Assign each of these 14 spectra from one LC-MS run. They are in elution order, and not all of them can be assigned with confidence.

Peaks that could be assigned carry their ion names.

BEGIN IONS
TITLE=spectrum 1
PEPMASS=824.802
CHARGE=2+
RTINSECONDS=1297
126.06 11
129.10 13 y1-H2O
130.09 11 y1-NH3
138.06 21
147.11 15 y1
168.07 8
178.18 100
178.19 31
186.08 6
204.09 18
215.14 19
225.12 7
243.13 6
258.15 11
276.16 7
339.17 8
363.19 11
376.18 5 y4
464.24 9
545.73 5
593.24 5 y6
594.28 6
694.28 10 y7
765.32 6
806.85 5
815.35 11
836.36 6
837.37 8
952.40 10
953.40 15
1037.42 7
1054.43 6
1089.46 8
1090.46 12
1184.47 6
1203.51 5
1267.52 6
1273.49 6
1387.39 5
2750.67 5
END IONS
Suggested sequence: GTGC(cam)DTSM(ox)ETGC(cam)GDGK - 90%
Calculated monoisotopic mass: 1647.5811 Da | Protein's organism: Mus musculus | Measured neutral mass: 1647.589 Da | Order not fixed by the main ion series: G1-E9, G11-C12, G13-G15

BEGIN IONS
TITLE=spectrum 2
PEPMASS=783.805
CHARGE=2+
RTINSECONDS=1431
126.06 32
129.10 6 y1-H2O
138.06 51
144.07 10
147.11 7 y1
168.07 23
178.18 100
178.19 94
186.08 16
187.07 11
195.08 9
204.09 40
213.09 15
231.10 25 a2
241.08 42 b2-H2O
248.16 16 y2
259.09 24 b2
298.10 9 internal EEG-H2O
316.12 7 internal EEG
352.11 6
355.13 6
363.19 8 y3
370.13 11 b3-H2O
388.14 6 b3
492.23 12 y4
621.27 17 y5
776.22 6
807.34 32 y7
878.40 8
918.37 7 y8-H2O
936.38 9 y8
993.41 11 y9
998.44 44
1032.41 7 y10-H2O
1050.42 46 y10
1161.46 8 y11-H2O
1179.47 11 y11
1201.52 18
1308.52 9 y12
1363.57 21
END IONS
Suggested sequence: EEEEGGEGEEEDTK - 99%
Calculated monoisotopic mass: 1565.5853 Da | Protein's organism: Mus musculus | Measured neutral mass: 1565.595 Da | Order not fixed by the main ion series: G8-E9

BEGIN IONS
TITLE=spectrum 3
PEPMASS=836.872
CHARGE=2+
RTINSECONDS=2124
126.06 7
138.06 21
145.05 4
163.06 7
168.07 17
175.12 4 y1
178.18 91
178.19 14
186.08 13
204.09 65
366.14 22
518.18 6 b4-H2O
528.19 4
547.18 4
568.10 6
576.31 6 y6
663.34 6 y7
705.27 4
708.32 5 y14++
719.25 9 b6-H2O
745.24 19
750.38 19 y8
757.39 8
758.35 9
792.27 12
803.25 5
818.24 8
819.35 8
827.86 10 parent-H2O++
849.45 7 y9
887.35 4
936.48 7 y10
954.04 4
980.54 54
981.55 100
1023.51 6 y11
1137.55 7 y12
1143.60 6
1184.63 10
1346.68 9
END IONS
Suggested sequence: EQMM(ox)NSSVSSGSGSLR - 75%; else EQM(ox)MNSSVSSGSGSLR - 10%
These differ only in where the modification sits.
Protein's organism: Mus musculus | Measured neutral mass: 1671.729 Da

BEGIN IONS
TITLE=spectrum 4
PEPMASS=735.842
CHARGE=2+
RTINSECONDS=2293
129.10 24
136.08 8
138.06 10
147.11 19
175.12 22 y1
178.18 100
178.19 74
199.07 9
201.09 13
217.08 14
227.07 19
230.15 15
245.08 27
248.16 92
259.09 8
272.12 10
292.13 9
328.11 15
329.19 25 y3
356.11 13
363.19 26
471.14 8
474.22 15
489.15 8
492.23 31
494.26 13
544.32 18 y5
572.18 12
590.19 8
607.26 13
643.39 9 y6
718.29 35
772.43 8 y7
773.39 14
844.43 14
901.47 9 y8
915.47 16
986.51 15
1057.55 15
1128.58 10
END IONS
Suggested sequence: (pyro)-QEAEEEEVSKPGR - 90%
Calculated monoisotopic mass: 1469.6634 Da | Protein's organism: Mus musculus | Measured neutral mass: 1469.669 Da | Order not fixed by the main ion series: Q1-E5, S9-K10, P11-G12

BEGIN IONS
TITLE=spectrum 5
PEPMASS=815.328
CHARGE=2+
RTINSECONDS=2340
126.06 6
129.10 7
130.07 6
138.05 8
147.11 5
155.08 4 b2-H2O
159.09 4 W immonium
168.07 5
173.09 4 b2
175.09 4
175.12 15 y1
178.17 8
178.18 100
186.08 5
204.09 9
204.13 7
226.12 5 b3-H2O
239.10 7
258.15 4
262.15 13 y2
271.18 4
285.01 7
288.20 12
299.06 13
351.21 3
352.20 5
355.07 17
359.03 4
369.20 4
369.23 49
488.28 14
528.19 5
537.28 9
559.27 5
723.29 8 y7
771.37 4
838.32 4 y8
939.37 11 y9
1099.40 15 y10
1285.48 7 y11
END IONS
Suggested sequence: ATATWC(cam)TDSGSDDSR - 99%
Calculated monoisotopic mass: 1628.6373 Da | Protein's organism: Mus musculus | Measured neutral mass: 1628.641 Da | Order not fixed by the main ion series: A1-T2, A3-T4, S9-D13

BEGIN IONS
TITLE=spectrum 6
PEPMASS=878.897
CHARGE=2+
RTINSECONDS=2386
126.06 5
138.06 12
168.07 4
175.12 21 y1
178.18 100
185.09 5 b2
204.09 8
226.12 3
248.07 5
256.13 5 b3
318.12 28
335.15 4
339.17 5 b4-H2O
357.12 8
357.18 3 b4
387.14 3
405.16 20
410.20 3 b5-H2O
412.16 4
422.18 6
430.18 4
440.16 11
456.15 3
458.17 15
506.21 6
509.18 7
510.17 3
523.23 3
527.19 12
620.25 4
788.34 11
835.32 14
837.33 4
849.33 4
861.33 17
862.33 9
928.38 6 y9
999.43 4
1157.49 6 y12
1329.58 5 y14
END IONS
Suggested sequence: (ac)-AAATATAGTAAC(cam)SSSSSSR - 90%
Calculated monoisotopic mass: 1755.7694 Da | Protein's organism: Mus musculus | Measured neutral mass: 1755.779 Da | Order not fixed by the main ion series: A1-A2, T6-A7, G8-A10, A11-S18

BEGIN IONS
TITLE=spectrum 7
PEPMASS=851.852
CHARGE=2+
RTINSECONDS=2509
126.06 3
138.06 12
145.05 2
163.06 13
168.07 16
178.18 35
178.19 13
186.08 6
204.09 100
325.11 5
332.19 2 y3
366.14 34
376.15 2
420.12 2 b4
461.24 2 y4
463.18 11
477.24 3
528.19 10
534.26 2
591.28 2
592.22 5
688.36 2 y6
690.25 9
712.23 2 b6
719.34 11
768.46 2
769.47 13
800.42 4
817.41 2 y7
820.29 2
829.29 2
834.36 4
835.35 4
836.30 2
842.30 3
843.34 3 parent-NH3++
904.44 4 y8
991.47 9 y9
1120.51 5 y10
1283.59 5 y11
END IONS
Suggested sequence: DSGC(cam)YESSENLENAK - 90%
Calculated monoisotopic mass: 1701.6788 Da | Protein's organism: Mus musculus | Measured neutral mass: 1701.689 Da | Order not fixed by the main ion series: D1-C4, N10-L11, N13-K15

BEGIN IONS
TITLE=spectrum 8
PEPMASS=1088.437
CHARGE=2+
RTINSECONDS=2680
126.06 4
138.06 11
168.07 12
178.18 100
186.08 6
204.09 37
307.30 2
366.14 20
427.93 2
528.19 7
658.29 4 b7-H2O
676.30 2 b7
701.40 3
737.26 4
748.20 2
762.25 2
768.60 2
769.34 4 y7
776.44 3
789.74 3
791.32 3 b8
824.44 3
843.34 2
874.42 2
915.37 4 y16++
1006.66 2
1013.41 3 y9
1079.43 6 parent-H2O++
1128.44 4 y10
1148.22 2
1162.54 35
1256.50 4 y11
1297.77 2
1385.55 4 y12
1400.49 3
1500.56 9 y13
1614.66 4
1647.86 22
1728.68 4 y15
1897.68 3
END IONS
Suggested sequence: GGTMTDLDEQDDESM(ox)ETTGK - 90%
Calculated monoisotopic mass: 2174.8467 Da | Protein's organism: Mus musculus | Measured neutral mass: 2174.859 Da | Order not fixed by the main ion series: G1-M4, D6-L7, D12-E13, S14-K20

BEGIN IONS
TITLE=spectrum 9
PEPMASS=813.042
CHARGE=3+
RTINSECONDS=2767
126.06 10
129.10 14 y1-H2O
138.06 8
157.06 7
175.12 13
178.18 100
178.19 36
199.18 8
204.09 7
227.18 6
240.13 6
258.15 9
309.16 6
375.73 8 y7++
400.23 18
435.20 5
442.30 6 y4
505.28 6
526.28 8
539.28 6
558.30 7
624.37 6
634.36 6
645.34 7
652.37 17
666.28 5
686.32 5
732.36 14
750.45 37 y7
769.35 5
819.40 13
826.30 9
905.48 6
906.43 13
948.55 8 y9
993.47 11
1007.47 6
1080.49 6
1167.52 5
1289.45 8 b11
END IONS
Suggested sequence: SNSQC(cam)DSHDEEISPTPPNPVVK - 60%
Measured neutral mass: 2436.104 Da

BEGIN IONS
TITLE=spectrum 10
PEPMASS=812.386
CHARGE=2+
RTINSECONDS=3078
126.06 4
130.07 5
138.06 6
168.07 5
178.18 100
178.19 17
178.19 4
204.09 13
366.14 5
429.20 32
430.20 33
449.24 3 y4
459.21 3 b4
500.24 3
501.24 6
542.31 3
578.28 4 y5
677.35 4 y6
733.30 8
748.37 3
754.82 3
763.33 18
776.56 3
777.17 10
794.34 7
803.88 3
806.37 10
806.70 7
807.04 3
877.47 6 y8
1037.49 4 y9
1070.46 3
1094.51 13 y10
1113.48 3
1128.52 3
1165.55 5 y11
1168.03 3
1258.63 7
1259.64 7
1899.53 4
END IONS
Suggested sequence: EESLAGC(cam)SLVESQSK - 90%
Calculated monoisotopic mass: 1622.7458 Da | Protein's organism: Mus musculus | Measured neutral mass: 1622.757 Da | Order not fixed by the main ion series: E1-L4, S8-L9, S12-K15

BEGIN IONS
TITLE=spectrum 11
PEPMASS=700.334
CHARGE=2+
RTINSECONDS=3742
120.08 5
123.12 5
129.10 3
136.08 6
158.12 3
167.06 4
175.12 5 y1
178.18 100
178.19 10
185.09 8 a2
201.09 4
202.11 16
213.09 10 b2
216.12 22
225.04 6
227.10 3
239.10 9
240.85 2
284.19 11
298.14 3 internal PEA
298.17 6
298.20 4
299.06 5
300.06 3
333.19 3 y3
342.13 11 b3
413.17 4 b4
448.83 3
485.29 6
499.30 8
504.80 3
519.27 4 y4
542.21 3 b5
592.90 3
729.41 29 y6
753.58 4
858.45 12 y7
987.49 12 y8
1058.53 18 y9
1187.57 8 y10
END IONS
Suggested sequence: DPEAEEPLWASR - 99%
Calculated monoisotopic mass: 1398.6416 Da | Protein's organism: Mus musculus | Measured neutral mass: 1398.653 Da | Order not fixed by the main ion series: D1-P2, P7-L8, A10-S11

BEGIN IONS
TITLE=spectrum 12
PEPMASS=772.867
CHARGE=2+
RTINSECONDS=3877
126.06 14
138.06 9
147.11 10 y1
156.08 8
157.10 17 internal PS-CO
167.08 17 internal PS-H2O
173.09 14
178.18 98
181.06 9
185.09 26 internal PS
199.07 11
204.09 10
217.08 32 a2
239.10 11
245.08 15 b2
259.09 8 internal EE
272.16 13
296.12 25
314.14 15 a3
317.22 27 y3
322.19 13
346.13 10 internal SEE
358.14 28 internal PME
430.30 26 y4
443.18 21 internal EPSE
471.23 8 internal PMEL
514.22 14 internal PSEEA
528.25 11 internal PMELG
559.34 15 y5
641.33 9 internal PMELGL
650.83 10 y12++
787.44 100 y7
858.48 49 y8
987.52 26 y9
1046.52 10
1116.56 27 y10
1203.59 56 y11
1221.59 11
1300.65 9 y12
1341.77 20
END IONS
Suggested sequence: DEPSEEAPMELGLK - 99%
Calculated monoisotopic mass: 1543.7076 Da | Protein's organism: Mus musculus | Measured neutral mass: 1543.719 Da | Order not fixed by the main ion series: D1-E2, P8-M9, G12-L13

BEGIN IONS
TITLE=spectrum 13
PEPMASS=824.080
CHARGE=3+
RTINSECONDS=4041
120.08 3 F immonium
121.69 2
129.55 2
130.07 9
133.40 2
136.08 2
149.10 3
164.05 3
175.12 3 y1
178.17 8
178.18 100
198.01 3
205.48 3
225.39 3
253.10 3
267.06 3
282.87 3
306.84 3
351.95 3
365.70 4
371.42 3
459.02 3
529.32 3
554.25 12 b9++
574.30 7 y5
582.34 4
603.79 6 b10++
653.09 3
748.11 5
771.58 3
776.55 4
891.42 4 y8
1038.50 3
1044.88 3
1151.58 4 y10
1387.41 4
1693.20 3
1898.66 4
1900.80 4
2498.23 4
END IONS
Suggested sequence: RFHDHLGEDVLLFTTDGVNER - 90%
Calculated monoisotopic mass: 2469.2037 Da | Protein's organism: Bos taurus | Measured neutral mass: 2469.218 Da | Order not fixed by the main ion series: R1-D9, L12-F13, T14-D16, G17-E20

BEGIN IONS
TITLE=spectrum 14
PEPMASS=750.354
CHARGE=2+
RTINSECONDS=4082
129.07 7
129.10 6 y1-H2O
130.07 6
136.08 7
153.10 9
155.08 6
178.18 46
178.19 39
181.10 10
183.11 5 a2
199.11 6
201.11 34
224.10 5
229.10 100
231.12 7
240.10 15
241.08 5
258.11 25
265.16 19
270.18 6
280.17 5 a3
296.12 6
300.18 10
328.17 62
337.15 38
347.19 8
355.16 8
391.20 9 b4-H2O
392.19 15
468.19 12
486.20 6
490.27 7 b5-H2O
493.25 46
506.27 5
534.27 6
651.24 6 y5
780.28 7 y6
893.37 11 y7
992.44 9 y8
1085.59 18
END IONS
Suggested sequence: (pyro)-QVPTVVIEC(cam)DDNK - 90%
Calculated monoisotopic mass: 1498.6974 Da | Measured neutral mass: 1498.693 Da | Order not fixed by the main ion series: Q1-V5, C9-K13

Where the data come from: Proteins reduced (DTT), alkylated (iodoacetamide), trypsin digested twice, desalted on C18/HLB; intact glycopeptides enriched by Oasis MAX and/or ZIC-HILIC in different orders; some treated with exoglycosidases; LC-MS/MS on Orbitrap Fusion Lumos with stepped collision energy. Proteins were digested with trypsin. Fragmentation: HCD; instrument: Orbitrap Fusion Lumos.